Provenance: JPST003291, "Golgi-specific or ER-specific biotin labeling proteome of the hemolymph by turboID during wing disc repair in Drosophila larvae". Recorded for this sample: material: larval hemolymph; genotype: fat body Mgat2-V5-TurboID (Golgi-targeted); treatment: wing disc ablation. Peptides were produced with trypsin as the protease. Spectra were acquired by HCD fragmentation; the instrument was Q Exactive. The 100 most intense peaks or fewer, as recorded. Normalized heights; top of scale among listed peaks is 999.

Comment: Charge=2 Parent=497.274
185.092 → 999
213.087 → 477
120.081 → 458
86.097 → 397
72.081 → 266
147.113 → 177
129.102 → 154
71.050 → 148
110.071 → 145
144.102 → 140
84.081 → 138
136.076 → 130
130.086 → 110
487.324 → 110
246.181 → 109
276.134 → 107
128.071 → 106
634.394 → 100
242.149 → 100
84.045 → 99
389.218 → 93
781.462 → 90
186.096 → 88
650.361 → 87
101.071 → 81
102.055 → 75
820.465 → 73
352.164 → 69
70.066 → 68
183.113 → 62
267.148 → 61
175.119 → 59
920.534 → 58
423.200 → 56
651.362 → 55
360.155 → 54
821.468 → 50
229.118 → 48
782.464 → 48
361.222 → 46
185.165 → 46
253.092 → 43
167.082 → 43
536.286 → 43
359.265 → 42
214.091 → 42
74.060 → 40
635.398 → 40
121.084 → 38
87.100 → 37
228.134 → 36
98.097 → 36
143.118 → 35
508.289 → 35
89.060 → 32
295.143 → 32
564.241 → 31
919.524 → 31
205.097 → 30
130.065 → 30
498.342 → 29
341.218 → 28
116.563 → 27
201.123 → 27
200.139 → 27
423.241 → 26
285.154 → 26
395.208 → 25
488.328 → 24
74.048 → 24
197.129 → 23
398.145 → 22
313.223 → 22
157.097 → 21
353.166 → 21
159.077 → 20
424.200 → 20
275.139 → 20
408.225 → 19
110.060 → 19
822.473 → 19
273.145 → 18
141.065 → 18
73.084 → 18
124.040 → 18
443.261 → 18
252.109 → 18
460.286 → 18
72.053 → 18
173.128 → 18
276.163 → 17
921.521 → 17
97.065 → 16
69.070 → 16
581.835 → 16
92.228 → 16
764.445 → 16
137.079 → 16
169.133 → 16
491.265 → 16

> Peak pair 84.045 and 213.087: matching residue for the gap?
The step is 129.042; glutamate (E) has residue mass 129.043 and matches it.

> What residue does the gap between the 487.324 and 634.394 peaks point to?
Subtraction gives 147.070, which matches the residue mass of phenylalanine (F) (147.068).

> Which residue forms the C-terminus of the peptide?
That is lysine (K).

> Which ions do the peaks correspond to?
147.113 [y1+ +K], 246.181 [y2+ +V], 359.265 [y3+ +L], 487.324 [y5+ +GA], 634.394 [y6+ +F], 781.462 [y7+ +F], 84.045 [b1+ +[Delta:H(2)C(2)]-G], 213.087 [b2+ +E], 360.155 [b3+ +F], 564.241 [b5+ +FG], 129.102 [y1-H2O+], 130.086 [y1-NH3+], 185.092 [a2+], 205.097 [internal FG], 242.149 [internal GAL], 267.148 [internal FF-CO], 276.134 [internal FGA], 295.143 [internal FF], 341.218 [internal GALV], 352.164 [internal FFG], 389.218 [internal FGAL], 423.200 [internal FFGA], 72.081 [immonium V], 84.081 [immonium K-NH3], 86.097 [immonium L/I], 102.055 [immonium E], 120.081 [immonium F], 73.084 [immonium V 13C], 87.100 [immonium L/I 13C], 121.084 [immonium F 13C], 186.096 [a2+ 13C], 214.091 [b2+ 13C], 353.166 [internal FFG 13C], 424.200 [internal FFGA 13C], 488.328 [y5+ 13C], 635.398 [y6+ 13C], 782.464 [y7+ 13C]

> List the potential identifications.
[Delta:H(2)C(2)]-GEFFGALVK
Confidence: 0.85

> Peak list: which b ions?
b1, b2, b3 and b5.

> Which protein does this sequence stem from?
Larval serum protein 1 alpha chain (Lsp1alpha, P11995), residues 92 to 100 (other genes whose proteins hold it: 2).

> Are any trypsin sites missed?
The peptide contains none.

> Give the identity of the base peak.
The peak at m/z 185.092 comes from a2+, that is, the first 2 residues (GE), charge 1+, minus CO.